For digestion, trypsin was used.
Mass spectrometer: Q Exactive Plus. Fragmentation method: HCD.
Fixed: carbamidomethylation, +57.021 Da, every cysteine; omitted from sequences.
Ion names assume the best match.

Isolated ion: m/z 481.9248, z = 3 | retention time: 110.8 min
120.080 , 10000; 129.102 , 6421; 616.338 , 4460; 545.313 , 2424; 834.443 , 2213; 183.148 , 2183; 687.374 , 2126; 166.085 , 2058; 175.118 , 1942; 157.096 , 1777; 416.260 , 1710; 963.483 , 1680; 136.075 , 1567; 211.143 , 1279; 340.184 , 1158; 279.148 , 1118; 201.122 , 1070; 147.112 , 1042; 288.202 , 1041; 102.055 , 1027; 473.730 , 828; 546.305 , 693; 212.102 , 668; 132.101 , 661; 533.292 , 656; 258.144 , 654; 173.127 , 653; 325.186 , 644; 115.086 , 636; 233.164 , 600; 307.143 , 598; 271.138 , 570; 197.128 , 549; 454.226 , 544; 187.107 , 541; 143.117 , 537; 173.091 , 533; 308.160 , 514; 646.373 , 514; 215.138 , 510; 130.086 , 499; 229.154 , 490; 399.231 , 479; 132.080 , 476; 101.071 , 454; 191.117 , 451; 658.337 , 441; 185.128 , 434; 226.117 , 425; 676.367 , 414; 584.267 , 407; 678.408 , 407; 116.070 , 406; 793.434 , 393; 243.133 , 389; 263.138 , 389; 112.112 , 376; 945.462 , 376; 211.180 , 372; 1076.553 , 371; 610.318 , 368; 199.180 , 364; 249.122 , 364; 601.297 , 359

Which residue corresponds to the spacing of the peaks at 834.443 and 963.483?
That is a gap of 129.040, so it matches glutamate (E) (residue mass 129.043).

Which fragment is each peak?
y1 +R: 175.12
y2 +L: 288.20
y3 +Q: 416.26
y5 +AE: 616.34
y6 +A: 687.37
y7 +F: 834.44
y8 +E: 963.48
b2 +GV: 157.10
b3 +N: 271.14
b6 +PLE: 610.32
y3-17: 399.23
y8-17^2: 473.73
a2: 129.10
int(PL-28): 183.15
int(PL): 211.14
int(NP): 212.10
int(LE-28): 215.14
int(LE): 243.13
int(NPL): 325.19
int(PLE): 340.18
int(NPLE): 454.23
immonium Q: 101.07
immonium E: 102.06
immonium F: 120.08

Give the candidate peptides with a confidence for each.
GVNPLEFAAEQLR (confidence 0.99)

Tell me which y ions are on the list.
y1, y2, y3, y5, y6, y7 and y8.

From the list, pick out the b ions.
b2, b3 and b6.

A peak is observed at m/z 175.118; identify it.
At m/z 175.118 the ion is y1, which denotes the last residue (R), charge 1+.

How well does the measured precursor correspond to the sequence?
Using the theoretical m/z of 481.9245, one obtains an error of +0.5 ppm.